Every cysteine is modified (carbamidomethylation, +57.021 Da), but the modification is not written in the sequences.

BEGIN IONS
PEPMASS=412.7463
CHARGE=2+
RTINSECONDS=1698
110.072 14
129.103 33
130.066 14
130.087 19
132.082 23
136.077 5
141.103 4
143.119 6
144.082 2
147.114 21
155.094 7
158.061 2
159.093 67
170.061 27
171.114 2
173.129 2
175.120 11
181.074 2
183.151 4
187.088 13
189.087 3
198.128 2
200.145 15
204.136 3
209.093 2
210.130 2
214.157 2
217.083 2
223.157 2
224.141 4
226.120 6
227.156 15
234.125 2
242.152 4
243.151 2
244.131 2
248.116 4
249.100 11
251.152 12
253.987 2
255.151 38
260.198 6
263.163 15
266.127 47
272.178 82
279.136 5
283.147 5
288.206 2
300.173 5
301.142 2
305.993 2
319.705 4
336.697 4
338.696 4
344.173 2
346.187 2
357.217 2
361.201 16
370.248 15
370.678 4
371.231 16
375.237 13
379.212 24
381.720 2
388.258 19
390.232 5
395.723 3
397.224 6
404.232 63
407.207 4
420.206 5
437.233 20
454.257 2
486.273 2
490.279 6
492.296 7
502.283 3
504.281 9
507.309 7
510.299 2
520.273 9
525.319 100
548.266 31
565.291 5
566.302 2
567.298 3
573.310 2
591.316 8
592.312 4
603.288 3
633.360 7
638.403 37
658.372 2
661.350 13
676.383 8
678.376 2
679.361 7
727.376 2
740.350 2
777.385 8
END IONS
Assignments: 147.114 y1 +K | 260.198 y2 +L | 388.258 y3 +Q | 525.319 y4 +H | 263.163 y4²⁺ | 638.403 y5 +I | 319.705 y5²⁺ | 300.173 b2 +WI | 437.233 b3 +H | 565.291 b4 +Q | 283.147 b4²⁺ | 678.376 b5 +L | 129.103 y1-H2O | 130.087 y1-NH3 | 370.248 y3-H2O | 371.231 y3-NH3 | 507.309 y4-H2O | 548.266 b4-NH3 | 661.350 b5-NH3 | 272.178 a2 | 404.232 parent-NH3²⁺ | 214.157 int QL-CO | 223.157 int IH-CO | 242.152 int QL | 251.152 int IH | 266.127 int HQ | 379.212 int IHQ | 492.296 int IHQL | 110.072 imm. H | 159.093 imm. W
Suggested sequence: WIHQLK
Confidence: fairly high
Not ruled out: n/a
Molecular formula: C40H61N11O8 | Monoisotopic mass: 823.4705 Da | Precursor mass error: +9.2 ppm | Explained intensity: 63% | From protein: Tyrosine-protein kinase BTK (BTK, Q06187) | Protein's organism: Homo sapiens | Precursor neutral mass: 823.478 Da | Order taken from the database: none

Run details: The analysed material came from Homo sapiens. Protein digestion was performed with trypsin. Fragmentation was done with HCD.